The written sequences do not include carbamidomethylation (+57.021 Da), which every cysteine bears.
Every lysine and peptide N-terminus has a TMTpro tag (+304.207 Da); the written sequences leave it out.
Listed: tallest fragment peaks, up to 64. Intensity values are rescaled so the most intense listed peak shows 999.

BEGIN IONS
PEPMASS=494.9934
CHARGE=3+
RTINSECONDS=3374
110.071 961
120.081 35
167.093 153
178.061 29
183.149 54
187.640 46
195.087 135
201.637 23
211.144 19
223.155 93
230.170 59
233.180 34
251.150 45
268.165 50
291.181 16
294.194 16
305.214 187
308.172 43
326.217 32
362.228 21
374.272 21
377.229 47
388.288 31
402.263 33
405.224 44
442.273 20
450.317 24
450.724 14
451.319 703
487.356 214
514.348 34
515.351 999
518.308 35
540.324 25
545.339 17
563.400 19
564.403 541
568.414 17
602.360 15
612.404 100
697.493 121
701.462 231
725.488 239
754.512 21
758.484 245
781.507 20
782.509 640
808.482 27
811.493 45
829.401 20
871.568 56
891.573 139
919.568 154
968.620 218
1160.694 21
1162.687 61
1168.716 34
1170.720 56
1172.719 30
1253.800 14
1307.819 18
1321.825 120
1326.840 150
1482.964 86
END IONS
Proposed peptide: PLPLGHIK (0.99)
Modified residues: only the fixed ones; Precursor error: +0.3 ppm; Source protein: Leukotriene A-4 hydrolase (Lta4h, P30349); Residues: 512-519; Taxon: Rattus norvegicus
Fragment matches: 110.071 is Imm-H, 167.093 is int(GH-CO), 183.149 is int(LP-CO), 195.087 is int(GH), 211.144 is int(LP), 223.155 is int(HI-CO), 251.150 is int(HI), 268.165 is int(PLG), 305.214 is tag ion, 308.172 is int(LGH), 374.272 is a1, 402.263 is b1, 405.224 is int(PLGH), 451.319 is y1, 487.356 is a2, 515.351 is b2, 518.308 is int(PLGHI), 564.403 is y2, 612.404 is b3, 697.493 is a4, 701.462 is y3, 725.488 is b4, 754.512 is a5, 758.484 is y4, 782.509 is b5, 871.568 is y5, 891.573 is a6, 919.568 is b6, 968.620 is y6, 1482.964 is prec

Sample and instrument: Sample: Rattus norvegicus. Proteolysis was carried out with trypsin. Tandem mass spectra were obtained on Q Exactive HF.